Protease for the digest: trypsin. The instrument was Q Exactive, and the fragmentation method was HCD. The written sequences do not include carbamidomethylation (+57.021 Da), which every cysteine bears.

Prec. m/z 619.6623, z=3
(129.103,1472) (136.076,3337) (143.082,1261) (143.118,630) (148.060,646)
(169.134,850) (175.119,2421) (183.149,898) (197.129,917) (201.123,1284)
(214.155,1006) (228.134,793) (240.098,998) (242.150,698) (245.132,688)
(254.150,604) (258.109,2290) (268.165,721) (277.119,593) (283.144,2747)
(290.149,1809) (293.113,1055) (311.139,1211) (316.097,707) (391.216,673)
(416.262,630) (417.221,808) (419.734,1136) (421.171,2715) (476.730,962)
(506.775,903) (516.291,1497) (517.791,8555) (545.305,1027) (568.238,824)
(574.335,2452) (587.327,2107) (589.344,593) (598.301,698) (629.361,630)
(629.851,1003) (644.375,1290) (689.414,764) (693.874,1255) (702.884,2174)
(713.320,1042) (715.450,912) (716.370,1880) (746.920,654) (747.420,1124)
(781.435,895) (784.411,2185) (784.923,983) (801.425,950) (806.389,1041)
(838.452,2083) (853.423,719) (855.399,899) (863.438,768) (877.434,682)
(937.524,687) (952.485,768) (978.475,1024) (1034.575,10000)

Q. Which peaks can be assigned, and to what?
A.
| m/z | ion |
|---|---|
| 136.076 | immonium Y |
| 143.082 | b2 |
| 169.134 | int(PV-CO) |
| 175.119 | y1 |
| 197.129 | int(PV) |
| 214.155 | int(QI-CO) |
| 240.098 | int(EQ-H2O) |
| 242.150 | int(QI) |
| 254.150 | int(PVG) |
| 258.109 | int(EQ) |
| 283.144 | int(FY-CO) |
| 290.149 | b3 |
| 293.113 | int(YE) |
| 311.139 | int(FY) |
| 391.216 | y7++ |
| 416.262 | y4 |
| 419.734 | y8++ |
| 421.171 | int(YEQ) |
| 517.791 | y10++ |
| 545.305 | y5 |
| 568.238 | int(FYEQ) |
| 574.335 | y11++ |
| 598.301 | b11-H2O++ |
| 629.361 | y12-H2O++ |
| 629.851 | y12-NH3++ |
| 644.375 | y6 |
| 693.874 | y13-H2O++ |
| 702.884 | y13++ |
| 781.435 | y7 |
| 784.411 | y14++ |
| 838.452 | y8 |
| 937.524 | y9 |
| 1034.575 | y10 |

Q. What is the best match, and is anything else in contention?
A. AAFYEQIPVGHVEAGLR
Conf.: very strong

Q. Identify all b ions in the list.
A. b2 and b3.

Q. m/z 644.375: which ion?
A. m/z 644.375 is labelled y6, which refers to the last 6 residues (VEAGLR), charge 1+.